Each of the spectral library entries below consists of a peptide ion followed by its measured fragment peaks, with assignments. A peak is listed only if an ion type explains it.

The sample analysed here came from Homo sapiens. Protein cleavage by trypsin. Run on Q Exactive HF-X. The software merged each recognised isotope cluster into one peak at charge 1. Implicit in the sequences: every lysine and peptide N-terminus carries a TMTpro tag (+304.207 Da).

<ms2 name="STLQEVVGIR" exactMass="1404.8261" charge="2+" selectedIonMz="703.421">
<mass>112.087 158.093 175.119 288.203 305.214 328.198 345.225 357.177 392.247 427.267 444.294 493.294 543.362 606.379 672.405 734.439 800.464 863.481 913.549 962.550 1014.596 1118.640 1405.835</mass>
<rel_int>5 11 45 4 17 8 9 4 5 5 7 9 22 11 6 10 4 26 7 9 8 5 100</rel_int>
<annotation>"imm. R-NH3" "y1-NH3" "y1" "y2" "whole tag" "y3-NH3" "y3" "internal QEV" "b1" "y4-NH3" "y4" "b2" "y5" "b3" "y6" "b4" "y7" "b5" "y8" "b6" "y9" "b8" "precursor"</annotation>
</ms2>
Estimated confidence: almost certain, 99%

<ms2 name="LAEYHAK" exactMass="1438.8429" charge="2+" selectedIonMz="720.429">
<mass>110.072 209.104 301.130 305.214 372.167 390.304 418.299 451.320 489.336 501.210 522.358 590.384 618.379 659.417 753.447 781.443 822.480 890.507 918.503 951.524 961.543 989.538 1022.560 1439.853</mass>
<rel_int>18 4 5 36 3 27 55 59 33 6 70 9 69 55 16 59 33 25 57 13 3 22 26 100</rel_int>
<annotation>"imm. H" "internal HA" "internal YH" "whole tag" "internal YHA" "a1" "b1" "y1" "b2" "internal AEYH" "y2" "a3" "b3" "y3" "a4" "b4" "y4" "a5" "b5" "y5" "a6" "b6" "y6" "precursor"</annotation>
</ms2>
Estimated confidence: almost certain, 99%

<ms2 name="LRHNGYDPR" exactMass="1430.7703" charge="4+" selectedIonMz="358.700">
<mass>110.072 112.088 136.076 136.590 157.109 158.093 175.119 237.825 254.162 255.146 272.172 275.839 287.704 294.846 305.215 347.720 404.742 418.300 433.252 557.376 574.402 683.465 711.460 825.501 854.529 882.524</mass>
<rel_int>32 6 51 3 3 7 43 2 5 9 100 8 9 2 5 4 3 4 2 2 4 7 15 14 14 13</rel_int>
<annotation>"imm. H" "imm. R-NH3" "imm. Y" "y2++" "y1-H2O" "y1-NH3" "y1" "b3+++" "y2-H2O" "y2-NH3" "y2" "b4+++" "b2++" "b5+++" "whole tag" "b3-NH3++" "b4-NH3++" "b1" "b5-NH3++" "b2-NH3" "b2" "a3" "b3" "b4" "a5" "b5"</annotation>
</ms2>
Estimated confidence: almost certain, 98%

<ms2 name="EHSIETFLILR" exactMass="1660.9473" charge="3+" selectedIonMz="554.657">
<mass>110.072 120.081 158.092 173.129 175.119 199.181 201.124 221.129 225.098 227.175 233.165 243.134 249.123 261.160 271.176 288.203 305.214 360.155 362.207 374.244 378.166 384.261 401.287 406.262 434.258 491.250 514.372 543.321 571.316 630.353 640.338 658.348 661.440 743.437 753.422 762.488 771.432 873.520 882.465 891.530 900.475 983.512 1001.522 1004.614 1073.635 1091.647 1210.692 1228.704</mass>
<rel_int>100 14 6 20 38 6 4 7 5 6 3 3 9 6 12 8 5 8 9 3 7 4 12 10 90 5 21 34 100 33 60 76 22 10 8 42 6 13 3 57 10 14 4 19 3 16 4 3</rel_int>
<annotation>"imm. H" "imm. F" "y1-NH3" "internal SI-CO" "y1" "internal LI-CO" "internal SI" "internal TF-CO" "internal HS" "internal LI" "internal FL-CO" "internal IE" "internal TF" "internal FL" "y2-NH3" "y2" "whole tag" "internal ETF-H2O" "internal TFL" "internal FLI" "internal ETF" "y3-NH3" "y3" "a1" "b1" "internal IETF" "y4" "a2" "b2" "a3" "b3-H2O" "b3" "y5" "a4" "b4-H2O" "y6" "b4" "y7-H2O" "b5-H2O" "y7" "b5" "b6-H2O" "b6" "y8" "y9-H2O" "y9" "y10-H2O" "y10"</annotation>
</ms2>
Estimated confidence: almost certain, 99%